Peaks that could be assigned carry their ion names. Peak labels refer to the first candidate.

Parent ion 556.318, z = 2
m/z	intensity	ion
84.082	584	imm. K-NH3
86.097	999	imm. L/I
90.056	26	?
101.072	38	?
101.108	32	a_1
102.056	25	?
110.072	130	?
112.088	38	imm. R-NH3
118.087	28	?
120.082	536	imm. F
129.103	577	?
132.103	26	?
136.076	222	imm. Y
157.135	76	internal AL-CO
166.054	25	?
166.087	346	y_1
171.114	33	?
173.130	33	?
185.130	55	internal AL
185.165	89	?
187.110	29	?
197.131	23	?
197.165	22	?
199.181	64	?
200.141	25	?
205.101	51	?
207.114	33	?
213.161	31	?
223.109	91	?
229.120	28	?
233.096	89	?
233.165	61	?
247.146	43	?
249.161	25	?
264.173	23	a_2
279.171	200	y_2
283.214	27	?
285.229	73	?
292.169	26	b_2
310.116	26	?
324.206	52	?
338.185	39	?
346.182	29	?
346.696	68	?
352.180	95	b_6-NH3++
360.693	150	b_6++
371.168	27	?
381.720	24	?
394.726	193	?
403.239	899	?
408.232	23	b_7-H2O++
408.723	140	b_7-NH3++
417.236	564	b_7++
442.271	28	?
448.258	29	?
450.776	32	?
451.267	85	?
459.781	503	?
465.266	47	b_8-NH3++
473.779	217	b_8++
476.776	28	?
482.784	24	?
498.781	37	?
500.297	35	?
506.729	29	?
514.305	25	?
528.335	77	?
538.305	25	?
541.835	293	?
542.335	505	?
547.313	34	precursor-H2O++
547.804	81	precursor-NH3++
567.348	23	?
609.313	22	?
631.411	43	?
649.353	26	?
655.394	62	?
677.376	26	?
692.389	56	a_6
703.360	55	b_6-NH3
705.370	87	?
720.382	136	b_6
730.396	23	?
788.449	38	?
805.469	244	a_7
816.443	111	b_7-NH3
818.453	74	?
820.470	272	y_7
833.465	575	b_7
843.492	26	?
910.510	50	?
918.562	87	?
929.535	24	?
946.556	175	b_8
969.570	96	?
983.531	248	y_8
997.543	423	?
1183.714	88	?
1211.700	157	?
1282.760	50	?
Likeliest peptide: KYSRNALLF 0.99
Mods: none; Chemical formula: C52H82N14O13; Monoisotopic mass: 1110.6186 Da; Matched intensity: 50%; Cleavages seen: 5 of 8; Species: Homo sapiens; Measured neutral mass: 1110.621 Da

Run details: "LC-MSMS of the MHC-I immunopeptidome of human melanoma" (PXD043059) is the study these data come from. The sample was taken from Homo sapiens. No digest: the peptides were measured without adding a protease. Which instrument? orbitrap.